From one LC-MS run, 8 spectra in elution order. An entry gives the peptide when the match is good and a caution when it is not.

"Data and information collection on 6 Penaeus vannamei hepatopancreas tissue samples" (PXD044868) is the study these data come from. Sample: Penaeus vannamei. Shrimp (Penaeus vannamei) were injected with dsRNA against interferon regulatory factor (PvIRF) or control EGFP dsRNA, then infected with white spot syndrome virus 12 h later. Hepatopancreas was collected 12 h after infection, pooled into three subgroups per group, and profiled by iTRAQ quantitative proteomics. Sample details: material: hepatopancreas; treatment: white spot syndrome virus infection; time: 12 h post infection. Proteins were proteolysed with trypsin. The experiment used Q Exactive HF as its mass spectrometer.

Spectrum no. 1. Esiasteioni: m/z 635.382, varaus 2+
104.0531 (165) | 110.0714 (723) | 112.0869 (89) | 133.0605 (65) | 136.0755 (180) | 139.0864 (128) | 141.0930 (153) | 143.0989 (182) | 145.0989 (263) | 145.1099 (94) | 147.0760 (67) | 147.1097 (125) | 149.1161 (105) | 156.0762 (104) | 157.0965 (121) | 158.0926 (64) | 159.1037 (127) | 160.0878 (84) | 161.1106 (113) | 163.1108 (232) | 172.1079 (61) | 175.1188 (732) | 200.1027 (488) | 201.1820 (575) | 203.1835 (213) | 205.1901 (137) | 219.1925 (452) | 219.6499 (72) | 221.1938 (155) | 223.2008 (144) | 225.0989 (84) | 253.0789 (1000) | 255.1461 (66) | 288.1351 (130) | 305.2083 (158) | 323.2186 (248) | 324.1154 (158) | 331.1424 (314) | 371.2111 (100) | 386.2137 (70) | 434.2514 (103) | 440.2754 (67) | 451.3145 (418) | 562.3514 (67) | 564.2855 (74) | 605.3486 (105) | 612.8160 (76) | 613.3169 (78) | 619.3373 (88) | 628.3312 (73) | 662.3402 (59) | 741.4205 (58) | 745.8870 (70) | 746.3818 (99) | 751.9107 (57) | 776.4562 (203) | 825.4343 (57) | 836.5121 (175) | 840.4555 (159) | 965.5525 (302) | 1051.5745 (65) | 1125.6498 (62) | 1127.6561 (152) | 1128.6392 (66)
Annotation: no assignments
Proposed sequence: no confident match

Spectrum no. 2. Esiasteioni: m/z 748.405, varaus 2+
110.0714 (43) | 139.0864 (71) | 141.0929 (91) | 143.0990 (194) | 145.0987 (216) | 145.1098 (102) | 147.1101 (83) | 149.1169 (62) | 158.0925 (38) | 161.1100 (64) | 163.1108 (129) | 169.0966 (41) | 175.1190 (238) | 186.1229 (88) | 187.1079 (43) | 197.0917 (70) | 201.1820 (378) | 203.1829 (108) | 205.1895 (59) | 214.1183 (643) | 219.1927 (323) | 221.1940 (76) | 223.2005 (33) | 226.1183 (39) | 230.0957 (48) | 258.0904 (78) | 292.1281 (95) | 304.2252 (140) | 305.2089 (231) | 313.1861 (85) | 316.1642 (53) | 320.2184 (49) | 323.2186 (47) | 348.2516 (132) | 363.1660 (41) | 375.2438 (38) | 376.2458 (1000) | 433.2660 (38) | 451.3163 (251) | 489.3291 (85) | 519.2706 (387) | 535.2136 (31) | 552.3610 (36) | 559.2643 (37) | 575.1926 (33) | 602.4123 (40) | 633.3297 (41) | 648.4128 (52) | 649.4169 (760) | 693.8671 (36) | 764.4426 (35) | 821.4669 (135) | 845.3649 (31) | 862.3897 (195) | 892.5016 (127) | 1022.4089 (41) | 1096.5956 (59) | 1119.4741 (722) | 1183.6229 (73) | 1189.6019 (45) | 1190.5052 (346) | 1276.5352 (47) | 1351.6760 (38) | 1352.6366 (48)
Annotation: 186.1229 a2; 197.0917 b2-17; 214.1183 b2; 292.1281 int SGF; 313.1861 b3; 363.1660 int SGFA; 451.3163 y1; 552.3610 y2; 633.3297 y10-17(2+); 649.4169 y3; 764.4426 y4; 821.4669 y5; 892.5016 y6; 1096.5956 y8; 1183.6229 y9
Proposed sequence: VNVSGFAGDPTK(+304.21)
Posterior probability: 0.99
Could also be: none

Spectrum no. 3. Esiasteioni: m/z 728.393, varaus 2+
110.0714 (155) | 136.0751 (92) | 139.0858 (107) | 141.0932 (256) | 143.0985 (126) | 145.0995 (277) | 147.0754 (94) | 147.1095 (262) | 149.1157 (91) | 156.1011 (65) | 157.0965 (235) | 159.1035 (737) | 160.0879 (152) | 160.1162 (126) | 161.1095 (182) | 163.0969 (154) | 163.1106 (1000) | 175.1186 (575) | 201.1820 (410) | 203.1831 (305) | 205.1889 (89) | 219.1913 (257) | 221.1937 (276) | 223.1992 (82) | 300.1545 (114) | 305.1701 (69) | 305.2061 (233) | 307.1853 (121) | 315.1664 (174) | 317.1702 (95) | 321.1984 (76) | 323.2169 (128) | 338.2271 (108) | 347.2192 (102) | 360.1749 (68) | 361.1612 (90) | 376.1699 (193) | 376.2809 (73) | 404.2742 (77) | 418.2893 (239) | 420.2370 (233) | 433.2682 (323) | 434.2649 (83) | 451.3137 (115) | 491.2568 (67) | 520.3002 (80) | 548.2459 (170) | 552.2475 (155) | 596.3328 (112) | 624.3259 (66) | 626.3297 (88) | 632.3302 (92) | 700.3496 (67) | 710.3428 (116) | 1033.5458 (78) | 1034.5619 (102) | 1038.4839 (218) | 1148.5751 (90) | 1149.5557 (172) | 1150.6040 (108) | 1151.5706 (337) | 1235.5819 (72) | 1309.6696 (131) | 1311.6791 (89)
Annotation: 136.0751 immonium Y; 175.1186 y1; 418.2893 b1; 632.3302 y5; 1038.4839 y8
Proposed sequence: (+304.21)-IYNEQITDR
Posterior probability: 0.30
Could also be: none

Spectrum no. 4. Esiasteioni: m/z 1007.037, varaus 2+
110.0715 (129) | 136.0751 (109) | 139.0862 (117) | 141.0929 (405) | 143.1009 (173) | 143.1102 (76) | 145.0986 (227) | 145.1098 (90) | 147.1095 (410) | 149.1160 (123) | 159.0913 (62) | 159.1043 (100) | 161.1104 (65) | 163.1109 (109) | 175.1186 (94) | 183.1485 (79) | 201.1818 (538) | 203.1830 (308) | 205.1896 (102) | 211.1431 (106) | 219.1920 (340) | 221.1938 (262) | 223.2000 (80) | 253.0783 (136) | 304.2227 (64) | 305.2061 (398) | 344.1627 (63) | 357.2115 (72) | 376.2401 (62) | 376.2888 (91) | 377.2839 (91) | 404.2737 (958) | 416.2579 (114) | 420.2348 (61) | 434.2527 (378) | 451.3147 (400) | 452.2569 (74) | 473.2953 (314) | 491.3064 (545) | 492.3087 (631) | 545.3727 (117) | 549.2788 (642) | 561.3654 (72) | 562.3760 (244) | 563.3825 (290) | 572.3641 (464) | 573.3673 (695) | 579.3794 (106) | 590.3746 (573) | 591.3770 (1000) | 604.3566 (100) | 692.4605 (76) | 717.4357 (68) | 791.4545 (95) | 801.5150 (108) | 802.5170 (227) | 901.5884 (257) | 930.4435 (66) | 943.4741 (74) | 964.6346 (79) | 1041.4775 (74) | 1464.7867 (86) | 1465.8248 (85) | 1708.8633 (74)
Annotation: 159.0913 immonium W; 434.2527 b1; 451.3147 y1; 473.2953 y6-18(2+); 549.2788 b2; 561.3654 y2-18; 579.3794 y2; 692.4605 y3; 1464.7867 y10
Proposed sequence: (+304.21)-EN(+0.98)GWEEGTLLQK(+304.21)
Posterior probability: 0.40
Could also be: none

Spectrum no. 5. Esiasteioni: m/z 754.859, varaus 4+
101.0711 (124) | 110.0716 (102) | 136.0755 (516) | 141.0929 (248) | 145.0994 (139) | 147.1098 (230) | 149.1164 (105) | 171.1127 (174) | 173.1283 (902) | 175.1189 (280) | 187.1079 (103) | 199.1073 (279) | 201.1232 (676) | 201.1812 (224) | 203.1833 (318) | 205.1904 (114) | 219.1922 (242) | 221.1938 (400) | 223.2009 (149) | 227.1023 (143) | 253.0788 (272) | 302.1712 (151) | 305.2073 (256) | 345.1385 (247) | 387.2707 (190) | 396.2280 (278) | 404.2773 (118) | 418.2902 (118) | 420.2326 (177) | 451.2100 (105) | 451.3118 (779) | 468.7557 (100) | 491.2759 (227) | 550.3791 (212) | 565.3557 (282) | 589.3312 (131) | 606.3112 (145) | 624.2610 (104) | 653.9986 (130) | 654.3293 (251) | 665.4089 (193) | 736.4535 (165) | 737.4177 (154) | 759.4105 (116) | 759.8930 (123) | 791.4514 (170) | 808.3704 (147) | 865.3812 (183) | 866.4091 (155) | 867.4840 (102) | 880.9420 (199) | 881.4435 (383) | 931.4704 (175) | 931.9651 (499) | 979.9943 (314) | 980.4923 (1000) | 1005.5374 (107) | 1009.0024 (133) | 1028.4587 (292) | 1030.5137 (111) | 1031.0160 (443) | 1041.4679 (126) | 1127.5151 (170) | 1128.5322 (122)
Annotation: 101.0711 immonium Q; 136.0755 immonium Y; 305.2073 whole tag; 451.3118 y1; 550.3791 y2; 606.3112 b2; 665.4089 y3; 736.4535 y4; 808.3704 b4; 865.3812 b5; 1028.4587 b6; 1127.5151 b7
Proposed sequence: (+304.21)-WDSN(+0.98)GYVTQC(+57.02)DQSGTFEADVK(+304.21)
Posterior probability: 0.90
Could also be: none

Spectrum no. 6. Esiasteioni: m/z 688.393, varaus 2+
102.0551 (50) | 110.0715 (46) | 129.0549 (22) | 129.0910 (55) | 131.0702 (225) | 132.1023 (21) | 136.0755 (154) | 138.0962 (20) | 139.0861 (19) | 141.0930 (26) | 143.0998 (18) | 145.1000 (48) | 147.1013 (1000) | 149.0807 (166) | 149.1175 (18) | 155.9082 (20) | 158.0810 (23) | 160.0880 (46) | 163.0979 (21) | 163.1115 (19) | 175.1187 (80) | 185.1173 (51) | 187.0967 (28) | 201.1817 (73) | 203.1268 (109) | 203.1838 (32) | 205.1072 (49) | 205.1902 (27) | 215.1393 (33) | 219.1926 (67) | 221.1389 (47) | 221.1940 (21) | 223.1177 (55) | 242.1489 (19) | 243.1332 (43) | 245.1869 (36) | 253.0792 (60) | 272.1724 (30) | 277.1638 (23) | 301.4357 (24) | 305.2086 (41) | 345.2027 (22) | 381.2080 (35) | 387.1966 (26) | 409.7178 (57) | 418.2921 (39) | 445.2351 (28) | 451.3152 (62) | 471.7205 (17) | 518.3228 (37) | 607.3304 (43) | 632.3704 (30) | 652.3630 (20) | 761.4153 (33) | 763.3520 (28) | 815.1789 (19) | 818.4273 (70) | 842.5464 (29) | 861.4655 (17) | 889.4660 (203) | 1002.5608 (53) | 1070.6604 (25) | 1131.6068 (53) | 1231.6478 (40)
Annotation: 102.0551 immonium E; 132.1023 y1; 245.1869 y2; 518.3228 b2; 632.3704 b3; 761.4153 b4; 818.4273 b5; 889.4660 b6; 1002.5608 b7; 1131.6068 b8
Proposed sequence: (+304.21)-NVNEGALEIL
Posterior probability: 0.90
Could also be: none

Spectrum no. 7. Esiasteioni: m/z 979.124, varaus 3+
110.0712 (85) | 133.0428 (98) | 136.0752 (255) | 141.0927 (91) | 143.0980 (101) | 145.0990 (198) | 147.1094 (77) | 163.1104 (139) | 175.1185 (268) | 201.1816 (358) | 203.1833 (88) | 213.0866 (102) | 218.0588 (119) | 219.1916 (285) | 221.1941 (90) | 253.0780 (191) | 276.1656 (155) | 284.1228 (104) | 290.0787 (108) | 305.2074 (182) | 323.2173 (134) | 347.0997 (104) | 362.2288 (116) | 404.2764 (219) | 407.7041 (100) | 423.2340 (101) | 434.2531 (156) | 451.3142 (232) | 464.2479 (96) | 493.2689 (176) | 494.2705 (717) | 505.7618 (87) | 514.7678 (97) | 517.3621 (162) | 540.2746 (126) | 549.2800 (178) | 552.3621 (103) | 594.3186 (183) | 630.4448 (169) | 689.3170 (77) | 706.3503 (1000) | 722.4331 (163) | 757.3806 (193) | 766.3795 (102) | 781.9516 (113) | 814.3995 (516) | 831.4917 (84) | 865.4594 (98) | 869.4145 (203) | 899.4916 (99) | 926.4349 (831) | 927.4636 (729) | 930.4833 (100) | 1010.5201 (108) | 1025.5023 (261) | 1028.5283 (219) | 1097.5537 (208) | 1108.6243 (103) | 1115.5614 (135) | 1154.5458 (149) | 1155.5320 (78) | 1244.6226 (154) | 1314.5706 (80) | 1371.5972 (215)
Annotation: 133.0428 immonium C(cam); 136.0752 immonium Y; 175.1185 y1; 213.0866 int PD; 218.0588 int GC(+57.02); 276.1656 y2; 284.1228 int PDA; 290.0787 int C(+57.02)E; 347.0997 int GC(+57.02)E; 362.2288 b1; 423.2340 y3; 493.2689 b2; 494.2705 y4; 594.3186 b3; 689.3170 y6-17; 706.3503 y6; 757.3806 b4; 814.3995 b5; 869.4145 y7; 926.4349 y8; 1010.5201 b7-18; 1025.5023 y9; 1028.5283 b7; 1097.5537 b8-18; 1115.5614 b8; 1154.5458 y10; 1244.6226 b9-18; 1314.5706 y11; 1371.5972 y12
Proposed sequence: (+304.21)-GMTYGITSFGSSAGC(+57.02)EVGYPDAFTR
Posterior probability: 0.99
Could also be: none

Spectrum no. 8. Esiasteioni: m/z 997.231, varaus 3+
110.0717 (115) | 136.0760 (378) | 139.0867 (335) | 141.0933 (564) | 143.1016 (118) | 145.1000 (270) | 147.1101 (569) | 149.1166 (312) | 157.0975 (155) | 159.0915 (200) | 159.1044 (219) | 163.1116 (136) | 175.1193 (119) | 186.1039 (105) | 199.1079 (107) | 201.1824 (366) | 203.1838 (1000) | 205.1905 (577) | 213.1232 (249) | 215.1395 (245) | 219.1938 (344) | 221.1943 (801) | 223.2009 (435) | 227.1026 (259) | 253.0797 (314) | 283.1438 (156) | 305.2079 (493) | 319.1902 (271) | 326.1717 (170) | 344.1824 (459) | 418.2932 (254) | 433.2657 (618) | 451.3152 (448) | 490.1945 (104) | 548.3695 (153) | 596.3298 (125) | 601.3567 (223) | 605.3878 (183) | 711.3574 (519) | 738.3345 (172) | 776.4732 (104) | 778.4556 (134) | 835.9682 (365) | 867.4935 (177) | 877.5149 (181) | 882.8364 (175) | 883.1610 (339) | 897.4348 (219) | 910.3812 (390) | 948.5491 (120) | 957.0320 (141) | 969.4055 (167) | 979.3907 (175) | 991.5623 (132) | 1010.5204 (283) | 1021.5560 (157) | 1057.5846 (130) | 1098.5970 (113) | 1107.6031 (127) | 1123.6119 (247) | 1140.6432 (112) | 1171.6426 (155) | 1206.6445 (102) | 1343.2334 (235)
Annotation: 136.0760 immonium Y; 159.0915 immonium W; 326.1717 y3-18; 344.1824 y3; 433.2657 b1; 596.3298 b2; 605.3878 int ATK(+304.21); 711.3574 b3; 776.4732 y4; 778.4556 b7(2+); 835.9682 b8(2+); 877.5149 y5; 897.4348 b4; 948.5491 y6; 957.0320 b10(2+); 991.5623 parent-17(3+); 1010.5204 b5; 1021.5560 b11(2+); 1098.5970 b13-18(2+); 1107.6031 b13(2+); 1123.6119 b6; 1206.6445 y8
Proposed sequence: (+304.21)-QYDWLIK(+304.21)DLEEATK(+304.21)PEV
Posterior probability: 0.99
Could also be: none